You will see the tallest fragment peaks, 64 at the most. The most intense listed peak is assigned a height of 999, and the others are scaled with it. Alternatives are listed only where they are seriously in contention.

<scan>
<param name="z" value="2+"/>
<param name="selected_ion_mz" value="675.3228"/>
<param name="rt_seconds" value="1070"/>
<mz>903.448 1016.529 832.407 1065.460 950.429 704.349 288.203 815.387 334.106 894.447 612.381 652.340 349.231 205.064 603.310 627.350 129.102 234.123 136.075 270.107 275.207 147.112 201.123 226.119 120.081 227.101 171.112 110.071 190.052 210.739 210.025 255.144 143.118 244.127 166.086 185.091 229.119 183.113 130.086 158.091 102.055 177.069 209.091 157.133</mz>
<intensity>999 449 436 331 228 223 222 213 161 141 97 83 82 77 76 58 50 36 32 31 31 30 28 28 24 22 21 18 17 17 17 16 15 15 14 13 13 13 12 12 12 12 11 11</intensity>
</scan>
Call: M[+15.9949]GELAQTAEDIR
Estimated confidence: very strong
Also possible: -
Chemical formula: C54H92N16O22S
Error: +1.3 ppm
Share of listed intensity explained: 67%
Protein: Eukaryotic translation initiation factor 3 subunit C (CHLRE_04g217550v5, A0A2K3DTD5)
Position in protein: 88-99
Observed mass: 1348.631 Da
Residues whose order the peaks leave open: M1-G2, A8-D10, I11-R12
Fragment assignments:
y2 +IR 288.203
y5 +AED 603.310
y6 +T 704.349
y7 +Q 832.407
y8 +A 903.448
y9 +L 1016.529
b2 +M[+15.9949]G 205.064
b3 +E 334.106
y1-NH3 158.091
y7-NH3 815.387
b3-CH4SO 270.107
a2 177.069
internal-DI-CO 201.123
internal-DI 229.119
immonium E 102.055

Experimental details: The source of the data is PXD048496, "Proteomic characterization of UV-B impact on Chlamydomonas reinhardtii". organism=Chlamydomonas reinhardtii. Protease for the digest: trypsin. The experiment used Q Exactive HF as its mass spectrometer.